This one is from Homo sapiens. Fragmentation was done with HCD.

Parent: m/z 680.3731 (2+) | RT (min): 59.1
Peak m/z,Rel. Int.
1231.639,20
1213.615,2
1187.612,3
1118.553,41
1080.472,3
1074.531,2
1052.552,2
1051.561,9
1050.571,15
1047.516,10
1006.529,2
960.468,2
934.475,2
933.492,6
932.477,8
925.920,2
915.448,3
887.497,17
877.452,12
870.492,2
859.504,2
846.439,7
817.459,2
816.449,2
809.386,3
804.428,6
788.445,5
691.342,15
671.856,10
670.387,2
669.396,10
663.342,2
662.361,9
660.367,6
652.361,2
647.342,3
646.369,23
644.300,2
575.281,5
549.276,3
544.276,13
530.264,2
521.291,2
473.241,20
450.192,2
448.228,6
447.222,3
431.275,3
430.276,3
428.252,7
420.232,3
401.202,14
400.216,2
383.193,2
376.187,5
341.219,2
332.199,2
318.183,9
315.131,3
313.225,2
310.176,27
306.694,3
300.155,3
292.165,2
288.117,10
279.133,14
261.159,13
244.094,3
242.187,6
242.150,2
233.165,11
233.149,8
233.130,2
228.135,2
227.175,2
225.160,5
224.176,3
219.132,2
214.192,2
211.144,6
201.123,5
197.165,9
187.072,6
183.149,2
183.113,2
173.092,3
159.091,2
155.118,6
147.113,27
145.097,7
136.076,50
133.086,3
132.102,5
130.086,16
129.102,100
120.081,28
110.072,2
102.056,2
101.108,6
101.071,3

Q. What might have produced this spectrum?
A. KLADQIFAYYK
Confidence in the match: 0.99
Next best: none in contention

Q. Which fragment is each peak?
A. 101.071 (Q immonium); 101.108 (a1); 120.081 (F immonium); 129.102 (y1-18); 130.086 (y1-17); 136.076 (Y immonium); 147.113 (y1); 187.072 (internal AD); 214.192 (a2); 224.176 (b2-18); 225.160 (b2-17); 233.165 (internal IF-28); 242.150 (internal QI); 242.187 (b2); 244.094 (internal DQ); 261.159 (internal IF); 292.165 (y2-18); 300.155 (internal LAD); 310.176 (y2); 313.225 (b3); 315.131 (internal ADQ); 332.199 (internal IFA); 400.216 (b7-17(2+)); 428.252 (b4); 473.241 (y3); 544.276 (y4); 652.361 (b6-17); 669.396 (b6); 671.856 (parent-17(2+)); 691.342 (y5); 804.428 (y6); 859.504 (a8); 887.497 (b8); 915.448 (y7-17); 932.477 (y7); 1047.516 (y8); 1050.571 (b9); 1118.553 (y9); 1213.615 (b10); 1231.639 (y10)

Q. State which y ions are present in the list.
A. y1, y2, y3, y4, y5, y6, y7, y8, y9 and y10.

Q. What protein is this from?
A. Cytoplasmic FMR1-interacting protein 1 (CYFIP1, Q7L576), residues 705 to 715; the same sequence is also encoded elsewhere (other genes: 1).